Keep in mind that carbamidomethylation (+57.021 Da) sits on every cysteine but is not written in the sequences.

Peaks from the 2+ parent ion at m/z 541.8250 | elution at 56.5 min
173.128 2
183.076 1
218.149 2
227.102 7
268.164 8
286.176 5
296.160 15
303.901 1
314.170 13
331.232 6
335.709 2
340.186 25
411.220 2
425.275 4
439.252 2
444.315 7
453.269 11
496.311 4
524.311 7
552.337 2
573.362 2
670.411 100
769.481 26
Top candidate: [+42.0106]-ASLVPELLAK
Match confidence: 99%
Modified residues: acetylation on the N-terminus
Chemical formula: C50H87N11O15
Calculated mass: 1081.6383 Da
Error: -2.6 ppm
Intensity explained: 88%
Bond coverage: 6 of 9
From protein: 60S ribosomal protein L7 (PPAR00522_LOCUS6996, A0A7S0YHE6)
Protein positions: 2-11
Measured neutral mass: 1081.635 Da
Order not fixed by the main ion series: A1-L3, A9-K10
Peak identities:
b2-H2O: 183.076
y2: 218.149
internal-PE: 227.102
a3: 286.176
b3-H2O: 296.160
b3: 314.170
y3: 331.232
y6++: 335.709
internal-PEL: 340.186
internal-LVPE: 439.252
y4: 444.315
internal-PELL: 453.269
y5: 573.362
y6: 670.411
y7: 769.481

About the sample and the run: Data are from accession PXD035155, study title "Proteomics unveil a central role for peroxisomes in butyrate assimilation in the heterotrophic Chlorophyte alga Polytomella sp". Sampled organism(s): Polytomella sp. SAG 198.80. Sample details: strain: SAG 198.80; material: cells; medium: HAP medium with acetate (1 gC/L); time: exponential growth phase. The proteins underwent trypsin digestion. Measurements were performed with Q Exactive HF as the instrument.